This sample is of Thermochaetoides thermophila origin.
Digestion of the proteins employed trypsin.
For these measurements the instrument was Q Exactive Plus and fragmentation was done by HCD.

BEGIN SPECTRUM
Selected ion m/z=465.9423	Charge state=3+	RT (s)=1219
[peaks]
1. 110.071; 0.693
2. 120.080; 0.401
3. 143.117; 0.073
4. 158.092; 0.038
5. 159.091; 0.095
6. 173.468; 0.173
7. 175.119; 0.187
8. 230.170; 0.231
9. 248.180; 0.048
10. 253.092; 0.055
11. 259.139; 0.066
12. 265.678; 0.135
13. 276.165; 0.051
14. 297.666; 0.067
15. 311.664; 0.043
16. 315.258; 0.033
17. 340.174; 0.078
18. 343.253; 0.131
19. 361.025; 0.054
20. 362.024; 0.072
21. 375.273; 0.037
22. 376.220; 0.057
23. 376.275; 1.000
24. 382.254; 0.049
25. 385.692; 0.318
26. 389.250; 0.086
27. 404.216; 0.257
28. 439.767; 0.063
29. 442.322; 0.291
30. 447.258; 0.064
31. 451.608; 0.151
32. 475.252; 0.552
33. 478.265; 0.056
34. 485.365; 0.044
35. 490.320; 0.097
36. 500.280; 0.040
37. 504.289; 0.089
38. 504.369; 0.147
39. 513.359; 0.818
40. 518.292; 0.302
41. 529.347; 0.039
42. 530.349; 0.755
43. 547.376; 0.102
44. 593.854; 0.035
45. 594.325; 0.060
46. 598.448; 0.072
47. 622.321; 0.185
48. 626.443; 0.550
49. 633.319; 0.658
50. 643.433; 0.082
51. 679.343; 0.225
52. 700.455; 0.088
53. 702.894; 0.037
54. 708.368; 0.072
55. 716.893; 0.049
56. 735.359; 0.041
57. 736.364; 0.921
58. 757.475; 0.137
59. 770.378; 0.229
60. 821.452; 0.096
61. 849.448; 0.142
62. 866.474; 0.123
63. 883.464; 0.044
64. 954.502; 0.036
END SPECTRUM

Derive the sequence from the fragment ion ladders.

Charge 3+ and m/z 465.9423 put the neutral mass of the precursor at 1394.805 Da.

y ladder from the C-terminus, baseline water + proton = 19.018:
y1 175.119: +156.101 = R
y2 276.165: +101.046 = T
y3 389.250: +113.085 = L/I
y4 518.292: +129.042 = E
y5 633.319: +115.027 = D
y6 770.378: +137.059 = H
y7 883.464: +113.086 = L/I
y8 954.502: +71.038 = A
Mass difference, last y ion to MH+: 441.31 = a gap that could be L/I + V, after taking off the terminal +229.16

The b ions, taken from the N-terminus, build up from a proton (1.007):
b1 343.253: +342.246 = L/I with the terminal +229.16
b2 442.322: +99.069 = V
b3 513.359: +71.037 = A
b4 626.443: +113.084 = L/I

The peptide (tmt)-LVALHDELTR is the match, with a theoretical mass of 1394.808 Da. Note that the steps do not separate L from I.

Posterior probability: 99%
Fragment ions:
mz,ion
175.119,y1 +R
276.165,y2 +T
389.250,y3 +L
518.292,y4 +E
633.319,y5 +D
770.378,y6 +H
385.692,y6^2
883.464,y7 +L
954.502,y8 +A
343.253,b1 +(tmt)-L
442.322,b2 +V
513.359,b3 +A
626.443,b4 +L
382.254,b5^2 +H
439.767,b6^2 +D
504.289,b7^2 +E
158.092,y1-NH3
259.139,y2-NH3
500.280,y4-H2O
315.258,a1
485.365,a3
598.448,a4
253.092,internal HD
110.071,immonium H
230.170,intact tag